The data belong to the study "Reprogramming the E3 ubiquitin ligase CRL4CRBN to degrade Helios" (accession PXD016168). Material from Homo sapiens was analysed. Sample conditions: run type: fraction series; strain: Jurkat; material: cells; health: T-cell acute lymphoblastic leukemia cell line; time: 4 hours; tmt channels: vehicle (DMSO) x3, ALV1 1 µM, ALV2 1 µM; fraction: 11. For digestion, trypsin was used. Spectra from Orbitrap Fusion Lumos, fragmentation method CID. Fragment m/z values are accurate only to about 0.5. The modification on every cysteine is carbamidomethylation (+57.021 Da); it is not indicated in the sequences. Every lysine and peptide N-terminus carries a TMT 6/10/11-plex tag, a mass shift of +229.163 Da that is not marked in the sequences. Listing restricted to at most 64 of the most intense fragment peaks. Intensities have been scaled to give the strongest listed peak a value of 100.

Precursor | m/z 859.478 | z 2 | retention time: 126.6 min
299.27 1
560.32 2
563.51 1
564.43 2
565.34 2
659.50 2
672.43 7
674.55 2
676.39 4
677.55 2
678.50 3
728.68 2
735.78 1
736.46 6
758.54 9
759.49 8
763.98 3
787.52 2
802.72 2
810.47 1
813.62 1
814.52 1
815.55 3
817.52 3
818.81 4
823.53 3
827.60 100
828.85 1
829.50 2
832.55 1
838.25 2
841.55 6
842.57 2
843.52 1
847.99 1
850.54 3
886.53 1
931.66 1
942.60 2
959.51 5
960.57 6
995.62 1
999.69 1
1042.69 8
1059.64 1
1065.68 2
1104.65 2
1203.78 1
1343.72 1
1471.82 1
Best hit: DTNVQVLM[Oxidation]VLGAGR - 90%
Chemical formula: C70[13C]4H129N20[15N]O23S
Bond coverage: 1 of 13
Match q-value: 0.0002
Neutral mass: 1716.941 Da
Interpreted peaks:
659.50 → b4
815.55 → y8-NH3
1042.69 → y10-NH3
678.50 → y13-H2O^2
850.54 → parent-H2O^2